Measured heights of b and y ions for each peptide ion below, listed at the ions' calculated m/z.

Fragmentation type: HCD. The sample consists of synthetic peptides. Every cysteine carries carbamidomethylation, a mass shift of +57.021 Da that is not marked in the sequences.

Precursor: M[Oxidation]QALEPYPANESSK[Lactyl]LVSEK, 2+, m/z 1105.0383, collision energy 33
347.138 | 100 (b3); 1620.812 | 72 (y14); 276.101 | 62 (b2);
1360.695 | 60 (y12); 460.222 | 27 (b4); 589.265 | 16 (b5);
363.187 | 13 (y3); 680.851 | 11 (y12(2+)); 949.520 | 11 (y8);
575.340 | 9 (y5); 1749.854 | 8 (y15); 1192.606 | 8 (y10);
462.256 | 7 (y4); 862.488 | 7 (y7); 1078.563 | 7 (y9);
1523.759 | 6 (y13); 775.456 | 6 (y6); 147.113 | 4 (y1);
1263.643 | 4 (y11); 1862.938 | 4 (y16); 686.318 | 3 (b6)

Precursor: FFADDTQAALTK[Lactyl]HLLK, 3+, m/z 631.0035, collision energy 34
1066.662 | 100 (y9); 995.625 | 81 (y8); 811.504 | 79 (y6);
924.588 | 75 (y7); 147.113 | 60 (y1); 295.144 | 46 (b2);
260.197 | 28 (y2); 510.340 | 26 (y4); 798.933 | 25 (y14(2+));
710.456 | 23 (y5); 187.144 | 15 (y3(2+)); 373.281 | 13 (y3);
1194.720 | 13 (y10); 763.415 | 9 (y13(2+)); 406.255 | 6 (y6(2+))

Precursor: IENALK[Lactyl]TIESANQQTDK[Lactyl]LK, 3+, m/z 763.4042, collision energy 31
243.134 | 100 (b2); 676.388 | 95 (y5); 147.113 | 83 (y1);
1046.548 | 73 (y8); 1204.617 | 65 (y10); 460.313 | 56 (y3);
428.214 | 56 (b4); 741.414 | 52 (b6); 575.340 | 50 (y4);
804.446 | 50 (y6); 260.197 | 40 (y2); 357.177 | 38 (b3);
932.505 | 27 (y7); 1333.659 | 26 (y11); 541.298 | 23 (b5);
421.735 | 19 (b7(2+)); 523.777 | 17 (y8(2+)); 1117.585 | 14 (y9);
774.399 | 14 (y13(2+)); 478.277 | 13 (b8(2+)); 466.756 | 10 (y7(2+));
842.462 | 8 (b7); 955.546 | 7 (b8); 667.333 | 7 (y11(2+));
371.211 | 7 (b6(2+)); 1547.791 | 6 (y13); 402.727 | 5 (y6(2+));
1356.701 | 5 (b12); 1446.743 | 4 (y12); 1747.907 | 4 (y14);
1171.620 | 2 (b10); 602.812 | 2 (y10(2+)); 1713.865 | 1 (b15);
1071.550 | 1 (b18(2+))

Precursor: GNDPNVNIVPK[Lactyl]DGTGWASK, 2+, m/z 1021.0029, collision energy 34
1118.548 | 100 (y10); 1217.616 | 24 (y11); 706.352 | 19 (y7);
821.379 | 15 (y8); 597.263 | 14 (b6); 1444.743 | 9 (y13);
305.182 | 9 (y3); 234.145 | 8 (y2); 548.283 | 8 (y5);
824.390 | 6 (b8); 287.099 | 6 (b3); 1330.700 | 5 (y12);
1543.812 | 4 (y14); 923.458 | 4 (b9); 711.306 | 4 (b7);
384.151 | 4 (b4); 147.113 | 4 (y1); 172.072 | 3 (b2);
491.261 | 3 (y4); 559.777 | 3 (y10(2+)); 649.330 | 3 (y6)

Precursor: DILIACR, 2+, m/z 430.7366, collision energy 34
632.355 | 100 (y5); 519.271 | 72 (y4); 406.187 | 63 (y3);
229.118 | 39 (b2); 175.119 | 24 (y1); 335.150 | 7 (y2);
342.202 | 7 (b3)

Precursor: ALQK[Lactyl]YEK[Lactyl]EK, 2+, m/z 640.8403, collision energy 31
768.377 | 100 (y5); 968.494 | 76 (y6); 185.128 | 46 (b2);
605.314 | 43 (y4); 605.322 | 43 (y8(2+)); 476.271 | 42 (y3);
1096.552 | 31 (y7); 313.187 | 18 (b3); 548.780 | 18 (y7(2+));
147.113 | 18 (y1); 276.155 | 14 (y2); 513.303 | 11 (b4);
484.750 | 6 (y6(2+)); 1005.525 | 1 (b7); 503.266 | 1 (b7(2+));
1209.636 | 1 (y8); 384.692 | 1 (y5(2+)); 1134.568 | 1 (b8);
676.366 | 1 (b5); 403.208 | 1 (b6(2+))

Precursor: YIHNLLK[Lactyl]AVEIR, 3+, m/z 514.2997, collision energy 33
587.351 | 100 (y5); 787.467 | 52 (y6); 288.203 | 52 (y2);
641.341 | 45 (b5); 516.314 | 43 (y4); 417.246 | 33 (y3);
528.257 | 25 (b4); 754.425 | 24 (b6); 175.119 | 24 (y1);
414.214 | 13 (b3); 954.541 | 6 (b7); 394.237 | 4 (y6(2+));
258.661 | 3 (y4(2+)); 1025.578 | 3 (b8); 277.155 | 3 (b2);
321.174 | 3 (b5(2+)); 900.551 | 2 (y7); 1127.678 | 2 (y9);
477.774 | 2 (b7(2+)); 264.632 | 1 (b4(2+))

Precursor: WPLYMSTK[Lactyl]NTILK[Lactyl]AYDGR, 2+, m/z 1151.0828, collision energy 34
232.140 | 100 (y2); 397.223 | 78 (b3); 1610.838 | 74 (y13);
1222.643 | 61 (y10); 1741.879 | 51 (y14); 894.468 | 50 (y7);
581.268 | 49 (y5); 781.384 | 42 (y6); 1523.806 | 32 (y12);
175.119 | 29 (y1); 560.287 | 26 (b4); 1422.759 | 26 (y11);
1007.552 | 26 (y8); 1904.942 | 24 (y15); 284.139 | 23 (b2);
347.167 | 22 (y3); 1108.600 | 22 (y9); 510.231 | 14 (y4)

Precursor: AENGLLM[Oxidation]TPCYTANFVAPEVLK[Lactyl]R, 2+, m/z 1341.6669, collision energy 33
813.483 | 100 (y6); 884.520 | 77 (y7); 983.588 | 28 (y8);
1416.785 | 27 (y12); 1315.737 | 26 (y11); 175.119 | 22 (y1);
587.388 | 20 (y4); 1244.700 | 20 (y10); 1130.657 | 20 (y9);
488.319 | 14 (y3); 1579.848 | 14 (y13); 372.151 | 14 (b4);
375.235 | 12 (y2); 485.235 | 9 (b5); 201.087 | 5 (b2);
846.403 | 5 (b8)

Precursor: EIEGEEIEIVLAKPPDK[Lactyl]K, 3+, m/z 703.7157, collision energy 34
656.361 | 100 (y5); 1067.646 | 33 (y9); 968.578 | 33 (y8);
855.493 | 30 (y7); 243.134 | 29 (b2); 784.456 | 22 (y6);
347.229 | 20 (y2); 1180.730 | 14 (y10); 1309.773 | 12 (y11);
558.241 | 11 (b5); 372.177 | 11 (b3); 655.390 | 10 (y11(2+));
147.113 | 8 (y1); 534.327 | 8 (y9(2+)); 687.283 | 8 (b6);
559.309 | 7 (y4); 711.932 | 7 (y12(2+)); 429.198 | 6 (b4);
776.453 | 6 (y13(2+)); 800.367 | 5 (b7); 590.869 | 5 (y10(2+));
869.485 | 5 (y15(2+)); 484.792 | 4 (y8(2+)); 934.007 | 4 (y16(2+));
328.684 | 3 (y5(2+)); 462.256 | 2 (y3); 428.250 | 1 (y7(2+))

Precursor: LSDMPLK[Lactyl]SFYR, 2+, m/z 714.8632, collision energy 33
982.536 | 100 (y7); 316.150 | 44 (b3); 491.771 | 22 (y7(2+));
772.399 | 16 (y5); 572.283 | 15 (y4); 1113.576 | 13 (y8);
885.483 | 13 (y6); 1228.603 | 13 (y9); 1315.635 | 10 (y10);
175.119 | 9 (y1); 201.123 | 8 (b2); 485.251 | 3 (y3);
557.292 | 3 (y8(2+)); 338.182 | 2 (y2); 658.321 | 2 (y10(2+));
443.245 | 1 (y6(2+)); 386.703 | 1 (y5(2+)); 544.244 | 1 (b5);
657.328 | 1 (b6); 447.191 | 1 (b4)

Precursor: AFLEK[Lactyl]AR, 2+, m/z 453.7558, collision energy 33
688.399 | 100 (y5); 575.315 | 64 (y4); 175.119 | 31 (y1);
446.272 | 29 (y3); 219.113 | 22 (b2); 246.156 | 9 (y2);
344.703 | 3 (y5(2+)); 288.161 | 1 (y4(2+)); 332.197 | 1 (b3)

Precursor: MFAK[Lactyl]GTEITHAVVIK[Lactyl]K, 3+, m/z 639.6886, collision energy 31
684.398 | 100 (y12(2+)); 630.308 | 89 (b11(2+)); 347.229 | 83 (y2);
819.975 | 79 (y14(2+)); 279.116 | 70 (b2); 147.113 | 66 (y1);
784.456 | 49 (y13(2+)); 967.594 | 44 (y8); 350.153 | 39 (b3);
866.546 | 30 (y7); 729.487 | 28 (y6); 484.300 | 26 (y8(2+));
460.313 | 24 (y3); 658.450 | 23 (y5); 1367.789 | 22 (y12);
1051.513 | 16 (b9); 1080.678 | 13 (y9); 1209.720 | 13 (y10);
559.381 | 9 (y4); 729.376 | 9 (b13(2+)); 526.260 | 7 (b9(2+));
550.269 | 6 (b4); 433.777 | 6 (y7(2+)); 655.888 | 6 (y11(2+));
893.509 | 3 (y15(2+)); 540.842 | 2 (y9(2+)); 475.736 | 2 (b8(2+))